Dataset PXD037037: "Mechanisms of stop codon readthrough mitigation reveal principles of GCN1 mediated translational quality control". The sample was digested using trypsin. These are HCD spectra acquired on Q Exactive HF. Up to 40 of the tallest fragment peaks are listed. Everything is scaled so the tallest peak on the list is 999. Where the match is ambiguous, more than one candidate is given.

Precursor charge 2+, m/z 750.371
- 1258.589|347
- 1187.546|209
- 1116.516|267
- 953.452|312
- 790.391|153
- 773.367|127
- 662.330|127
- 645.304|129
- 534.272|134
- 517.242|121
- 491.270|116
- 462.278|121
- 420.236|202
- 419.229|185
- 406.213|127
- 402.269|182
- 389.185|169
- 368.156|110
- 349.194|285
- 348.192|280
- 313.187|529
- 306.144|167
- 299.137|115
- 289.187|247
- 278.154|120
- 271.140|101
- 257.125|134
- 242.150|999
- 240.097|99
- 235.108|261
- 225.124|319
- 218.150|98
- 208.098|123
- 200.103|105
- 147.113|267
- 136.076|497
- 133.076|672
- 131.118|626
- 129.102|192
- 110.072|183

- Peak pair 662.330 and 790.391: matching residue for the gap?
  The residue mass of glutamine (Q) is 128.059, which matches the gap of 128.061.

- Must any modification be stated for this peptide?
  No, none.

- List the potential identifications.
  LQAAYYQQQQMK
Assignment confidence: secure, 99%

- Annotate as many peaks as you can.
  b2	242.15
b3	313.19
Y immonium	136.08
y10	1258.59
b2-NH3	225.12
y7	953.45
y8	1116.52
y1	147.11
AY internal	235.11
y9	1187.55
y1-H2O	129.10
y3-NH3	389.19
AAY internal	306.14
y6	790.39
QQ internal	257.13
y4	534.27
y5-NH3	645.30
y6-NH3	773.37
y3	406.21
y5	662.33
y4-NH3	517.24
y2	278.15
QA internal	200.10
QAA internal	271.14

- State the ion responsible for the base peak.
  The ion b2 gives the peak at m/z 242.150; it corresponds to the first 2 residues (LQ), charge 1+.

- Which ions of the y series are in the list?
  y1, y2, y3, y4, y5, y6, y7, y8, y9 and y10.